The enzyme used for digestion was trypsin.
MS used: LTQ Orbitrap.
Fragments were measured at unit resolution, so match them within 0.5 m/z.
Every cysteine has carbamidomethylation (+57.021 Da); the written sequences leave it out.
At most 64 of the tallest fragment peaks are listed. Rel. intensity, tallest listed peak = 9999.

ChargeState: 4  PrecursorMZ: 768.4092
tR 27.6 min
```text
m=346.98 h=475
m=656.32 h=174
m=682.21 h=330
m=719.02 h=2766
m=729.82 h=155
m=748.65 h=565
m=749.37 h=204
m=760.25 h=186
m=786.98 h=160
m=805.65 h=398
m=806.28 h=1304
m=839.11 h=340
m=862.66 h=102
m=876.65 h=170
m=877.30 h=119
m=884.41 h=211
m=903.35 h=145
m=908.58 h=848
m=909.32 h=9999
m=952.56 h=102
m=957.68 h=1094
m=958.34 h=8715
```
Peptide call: AQFPLVGDPTHALTNAFGVHIPEEGLALR
ID confidence: 90%
PTMs: none
Molecular formula: C140H216N38O40
Monoisotopic mass: 3069.6036 Da
Error: +1.3 ppm
Intensity explained: 72%
Bonds covered: 5 of 28
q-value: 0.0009
Protein match: Alkyl hydroperoxide reductase C (ahpC, A0A1C0XPY9)
Protein positions: 92-120
Marked peaks:
```text
m=346.98 h=475 (b3)
m=656.32 h=174 (b6)
m=682.21 h=330 (unassigned)
m=719.02 h=2766 (unassigned)
m=729.82 h=155 (unassigned)
m=748.65 h=565 (y21+++)
m=749.37 h=204 (unassigned)
m=760.25 h=186 (unassigned)
m=786.98 h=160 (unassigned)
m=805.65 h=398 (y23+++)
m=806.28 h=1304 (unassigned)
m=839.11 h=340 (unassigned)
m=862.66 h=102 (unassigned)
m=876.65 h=170 (unassigned)
m=877.30 h=119 (unassigned)
m=884.41 h=211 (y8)
m=903.35 h=145 (unassigned)
m=908.58 h=848 (unassigned)
m=909.32 h=9999 (y26+++)
m=952.56 h=102 (unassigned)
m=957.68 h=1094 (unassigned)
m=958.34 h=8715 (y27+++)
```